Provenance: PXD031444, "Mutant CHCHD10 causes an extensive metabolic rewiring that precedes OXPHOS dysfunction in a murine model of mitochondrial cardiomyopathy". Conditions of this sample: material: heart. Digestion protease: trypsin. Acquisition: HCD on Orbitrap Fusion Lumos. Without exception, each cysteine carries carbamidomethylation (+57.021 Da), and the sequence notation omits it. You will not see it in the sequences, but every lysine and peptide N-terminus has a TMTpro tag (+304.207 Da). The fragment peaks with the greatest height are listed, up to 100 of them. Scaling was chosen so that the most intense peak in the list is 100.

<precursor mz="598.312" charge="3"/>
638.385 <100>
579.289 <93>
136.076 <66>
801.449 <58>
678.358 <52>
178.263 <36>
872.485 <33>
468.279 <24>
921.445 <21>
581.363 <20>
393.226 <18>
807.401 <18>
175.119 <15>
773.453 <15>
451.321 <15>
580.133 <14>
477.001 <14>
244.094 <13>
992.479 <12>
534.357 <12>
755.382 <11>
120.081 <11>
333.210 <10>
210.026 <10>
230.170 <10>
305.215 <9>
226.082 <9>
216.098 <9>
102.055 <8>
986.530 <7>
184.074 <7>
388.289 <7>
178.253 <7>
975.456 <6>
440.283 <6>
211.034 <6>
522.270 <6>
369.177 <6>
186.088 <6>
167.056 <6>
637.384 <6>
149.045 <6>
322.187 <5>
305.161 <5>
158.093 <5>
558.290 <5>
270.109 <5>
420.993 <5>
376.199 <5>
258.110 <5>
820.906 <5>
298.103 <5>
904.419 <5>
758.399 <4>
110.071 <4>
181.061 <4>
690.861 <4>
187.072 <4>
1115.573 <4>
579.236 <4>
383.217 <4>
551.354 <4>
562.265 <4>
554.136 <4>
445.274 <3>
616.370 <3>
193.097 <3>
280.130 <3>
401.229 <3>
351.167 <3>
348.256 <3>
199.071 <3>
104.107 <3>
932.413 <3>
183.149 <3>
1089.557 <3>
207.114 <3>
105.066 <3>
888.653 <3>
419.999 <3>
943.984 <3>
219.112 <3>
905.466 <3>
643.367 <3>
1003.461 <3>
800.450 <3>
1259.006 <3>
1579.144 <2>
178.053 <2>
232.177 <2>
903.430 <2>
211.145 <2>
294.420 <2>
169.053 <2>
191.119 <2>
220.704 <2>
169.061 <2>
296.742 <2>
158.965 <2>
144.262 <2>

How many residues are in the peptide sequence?
Its length is 13 residues.

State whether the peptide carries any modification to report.
No modifications to list.

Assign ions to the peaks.
175.119 -> y1, 322.187 -> y2, 393.226 -> y3, 522.270 -> y4, 579.289 -> y5, 678.358 -> y6, 807.401 -> y7, 921.445 -> y8, 992.479 -> y9, 468.279 -> b1, 581.363 -> b2, 638.385 -> b3, 801.449 -> b4, 872.485 -> b5, 986.530 -> b6, 1115.573 -> b7, 158.093 -> y1-NH3, 305.161 -> y2-NH3, 376.199 -> y3-NH3, 562.265 -> y5-NH3, 903.430 -> y8-H2O, 904.419 -> y8-NH3, 975.456 -> y9-NH3, 440.283 -> a1, 773.453 -> a4, 169.061 -> internal GE-H2O, 186.088 -> internal AN, 187.072 -> internal GE, 191.119 -> internal AF-CO, 216.098 -> internal NE-CO, 219.112 -> internal AF, 226.082 -> internal NE-H2O, 244.094 -> internal NE, 258.110 -> internal GEA, 102.055 -> immonium E, 120.081 -> immonium F, 136.076 -> immonium Y, 305.215 -> cleaved tag

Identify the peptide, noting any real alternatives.
YLGYANEVGEAFR
Probability: 99%
Alternatives: none found